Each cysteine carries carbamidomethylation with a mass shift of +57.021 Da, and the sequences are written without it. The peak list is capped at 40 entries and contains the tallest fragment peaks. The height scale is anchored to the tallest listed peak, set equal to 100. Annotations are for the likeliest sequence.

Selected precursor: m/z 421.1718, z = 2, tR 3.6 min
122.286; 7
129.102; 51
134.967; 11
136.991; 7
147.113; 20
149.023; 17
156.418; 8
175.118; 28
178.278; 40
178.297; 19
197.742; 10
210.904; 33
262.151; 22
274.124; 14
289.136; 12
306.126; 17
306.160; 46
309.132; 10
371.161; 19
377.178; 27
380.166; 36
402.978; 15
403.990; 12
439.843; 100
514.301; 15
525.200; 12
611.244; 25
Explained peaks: y(1) +R = 175.12, y(2) +S = 262.15, y(3) +D = 377.18, y(5) +SM[Oxidation] = 611.24, y(5)(2+) = 306.13, y(5)-64(2+) = 274.12
Candidate: ETSM[Oxidation]DSR
Posterior probability: 98%
Precursor error: +0.8 ppm; From protein: PC4 and SFRS1-interacting protein (Psip1, Q99JF8); Precursor neutral mass: 840.329 Da

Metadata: The sample was obtained from Mus musculus. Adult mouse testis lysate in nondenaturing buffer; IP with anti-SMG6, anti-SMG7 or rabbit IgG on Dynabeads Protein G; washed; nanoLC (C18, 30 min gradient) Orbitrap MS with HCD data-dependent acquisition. Recorded for this sample: material: chromatoid body from testis; genotype: Smg6 germ-cell conditional knockout (Ngn3-Cre); extract: DDX4 immunoprecipitation (chromatoid body isolation). Proteolytic enzyme: trypsin. Instrument and fragmentation method: LTQ Orbitrap Elite, HCD.